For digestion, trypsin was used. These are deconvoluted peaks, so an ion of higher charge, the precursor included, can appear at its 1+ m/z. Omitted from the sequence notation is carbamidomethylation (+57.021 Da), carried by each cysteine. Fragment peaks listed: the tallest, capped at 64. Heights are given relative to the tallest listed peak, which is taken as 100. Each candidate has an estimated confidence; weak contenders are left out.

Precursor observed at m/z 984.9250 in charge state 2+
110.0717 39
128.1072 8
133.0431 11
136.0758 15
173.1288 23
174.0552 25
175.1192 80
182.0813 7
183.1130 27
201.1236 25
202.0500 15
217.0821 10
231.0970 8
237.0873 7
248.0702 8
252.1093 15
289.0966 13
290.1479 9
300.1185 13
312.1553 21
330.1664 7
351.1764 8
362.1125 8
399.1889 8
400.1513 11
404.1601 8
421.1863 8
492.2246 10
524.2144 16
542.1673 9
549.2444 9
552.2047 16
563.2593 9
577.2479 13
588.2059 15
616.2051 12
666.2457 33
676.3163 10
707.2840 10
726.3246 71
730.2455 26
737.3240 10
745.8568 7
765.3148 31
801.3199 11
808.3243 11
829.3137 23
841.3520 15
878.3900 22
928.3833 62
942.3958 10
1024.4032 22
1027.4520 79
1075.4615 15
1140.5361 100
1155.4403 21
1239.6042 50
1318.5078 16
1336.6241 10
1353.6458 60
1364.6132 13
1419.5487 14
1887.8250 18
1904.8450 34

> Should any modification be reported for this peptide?
Yes, this peptide has oxidation on M3.

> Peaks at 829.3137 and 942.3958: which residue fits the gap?
The gap is 113.0821, which matches leucine or isoleucine (L/I), residue mass 113.0841.

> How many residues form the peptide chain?
Its length is 17 residues.

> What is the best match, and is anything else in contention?
#1 TDM[Oxidation]DHNVIVSDYAAMDR: 99%

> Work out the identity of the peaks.
imm(H) (110.07), imm(Y) (136.08), y1 (175.12), b2 (217.08), int(HN) (252.11), y2 (290.15), b3-CH4SO (300.12), int(HNV) (351.18), y3-NH3 (404.16), y3 (421.19), y4 (492.22), b5-CH4SO (552.20), y5 (563.26), a5 (588.21), b5 (616.21), b6-CH4SO (666.25), y6 (726.32), b6 (730.25), y13++ (745.86), b7-CH4SO (765.31), a7 (801.32), b7 (829.31), y7 (841.35), y8 (928.38), b8 (942.40), y9 (1027.45), y10 (1140.54), y11 (1239.60), y12-NH3 (1336.62), y12 (1353.65)

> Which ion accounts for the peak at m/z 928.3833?
The ion observed at m/z 928.3833 is y8. It represents the last 8 residues (SDYAAMDR), charge 1+.

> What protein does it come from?
T-complex protein 1 subunit delta (LOC118281587, A0A2H1V5C0, Spodoptera frugiperda), residues 255 to 271; number of other genes with the same peptide: 1.

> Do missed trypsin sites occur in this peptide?
Zero.

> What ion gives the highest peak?
Assignment for m/z 1140.5361: y10, i.e. the last 10 residues (IVSDYAAMDR), charge 1+.